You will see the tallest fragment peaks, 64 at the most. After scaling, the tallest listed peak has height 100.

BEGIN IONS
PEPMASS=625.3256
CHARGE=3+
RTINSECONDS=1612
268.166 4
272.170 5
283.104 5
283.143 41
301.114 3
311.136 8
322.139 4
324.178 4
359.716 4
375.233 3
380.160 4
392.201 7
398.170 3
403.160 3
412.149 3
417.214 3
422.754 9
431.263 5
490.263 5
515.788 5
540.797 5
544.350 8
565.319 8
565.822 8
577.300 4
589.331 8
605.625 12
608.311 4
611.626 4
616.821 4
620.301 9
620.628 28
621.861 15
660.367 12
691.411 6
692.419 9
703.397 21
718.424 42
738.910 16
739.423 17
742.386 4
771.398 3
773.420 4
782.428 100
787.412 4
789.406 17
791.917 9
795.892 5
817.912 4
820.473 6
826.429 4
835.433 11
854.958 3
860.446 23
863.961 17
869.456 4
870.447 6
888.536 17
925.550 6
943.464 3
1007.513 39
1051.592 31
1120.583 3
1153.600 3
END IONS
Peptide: FYSAYLVADRVEVVSR
Match confidence: 0.90
Modified residues: none | Error: -9.8 ppm | Cleavages seen: 9 of 15 | From protein: Chaperone protein HtpG (htpG, Q1CZI7) | Residues: 133-148 | Organism: Myxococcus xanthus | Measured neutral mass: 1872.955 Da | Termini: one end was not made by the enzyme
Ions assigned: 283.14 [a_2], 311.14 [b_2], 322.14 [int(YSA)], 380.16 [b_3-H2O], 398.17 [b_3], 422.75 [y_7(2+)], 515.79 [y_9(2+)], 565.32 [y_10(2+)], 565.82 [y_10(2+) 13C], 589.33 [y_5], 621.86 [y_11(2+)], 703.40 [y_12(2+)], 738.91 [y_13(2+)], 773.42 [y_14-H2O(2+)], 782.43 [y_14(2+)], 854.96 [y_15-H2O(2+)], 863.96 [y_15(2+)]

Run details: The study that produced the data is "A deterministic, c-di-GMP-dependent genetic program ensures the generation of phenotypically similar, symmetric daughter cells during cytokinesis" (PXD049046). The sample analysed here came from Myxococcus xanthus. Recorded for this sample: material: cells; treatment: biotin 100 µM and cephalexin 35 µg/ml; time: 4 h; medium: 1% CTT liquid medium; extract: streptavidin enrichment of biotinylated proteins, on-bead tryptic digest. Protein digestion was performed with trypsin. For these measurements the instrument was Orbitrap Exploris 480 and fragmentation was done by HCD.